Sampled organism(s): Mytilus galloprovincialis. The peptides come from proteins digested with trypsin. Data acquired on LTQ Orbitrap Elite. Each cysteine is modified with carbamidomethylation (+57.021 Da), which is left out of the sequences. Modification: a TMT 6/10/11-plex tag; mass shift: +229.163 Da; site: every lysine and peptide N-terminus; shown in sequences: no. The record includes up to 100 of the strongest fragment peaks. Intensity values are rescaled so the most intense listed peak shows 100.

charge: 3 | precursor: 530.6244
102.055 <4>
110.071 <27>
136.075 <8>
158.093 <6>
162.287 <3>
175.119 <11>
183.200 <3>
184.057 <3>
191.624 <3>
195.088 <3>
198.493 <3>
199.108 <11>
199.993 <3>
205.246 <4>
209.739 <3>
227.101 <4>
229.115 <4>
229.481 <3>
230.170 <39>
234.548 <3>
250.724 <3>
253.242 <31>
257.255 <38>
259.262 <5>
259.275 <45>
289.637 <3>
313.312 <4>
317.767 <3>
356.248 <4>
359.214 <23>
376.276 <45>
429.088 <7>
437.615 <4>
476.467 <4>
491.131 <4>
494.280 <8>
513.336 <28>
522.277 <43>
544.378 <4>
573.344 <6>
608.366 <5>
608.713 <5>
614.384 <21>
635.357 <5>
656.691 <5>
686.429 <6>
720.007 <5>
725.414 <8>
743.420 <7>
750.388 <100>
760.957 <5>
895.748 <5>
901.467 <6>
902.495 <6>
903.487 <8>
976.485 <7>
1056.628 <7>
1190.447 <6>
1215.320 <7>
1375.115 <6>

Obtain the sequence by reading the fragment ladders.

Precursor record: m/z 530.6244 | charge 3+ | neutral mass 1588.851 Da.

Reading from the C-terminal end, the y series starts at water plus a proton (19.018):
y1 376.276: +357.258 = K(+229.16)
y2 513.336: +137.060 = H
y3 614.384: +101.048 = T
y4 743.420: +129.036 = E
Final y -> MH+: 846.44 = a stretch of undetermined residues

b series, reading in from the N-terminus, initial value a proton (1.007):
b1 359.214: +358.207 = E with the terminal +229.16
b2 522.277: +163.063 = Y
b3 635.357: +113.080 = L/I
b4 750.388: +115.031 = D
b6 976.485: +226.097 = a gap consistent with E + P
The gap from the last b ion to the whole peptide (MH+, less water) is 595.36, which corresponds to a stretch of undetermined residues

Across the two ladders, b 750.388 to the complement of y 743.420: 97.06 = P

The peptide that matches is EYIDPETHK, with a calculated mass of 1588.850 Da. The ladders do not distinguish L from I.

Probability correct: 99%
Marked peaks: 376.276 -> y1; 513.336 -> y2; 614.384 -> y3; 743.420 -> y4; 359.214 -> b1; 522.277 -> b2; 635.357 -> b3; 750.388 -> b4; 976.485 -> b6; 725.414 -> y4-18; 494.280 -> a2; 199.108 -> internal PE-28; 227.101 -> internal PE; 102.055 -> immonium E; 110.071 -> immonium H; 136.075 -> immonium Y; 230.170 -> tag ion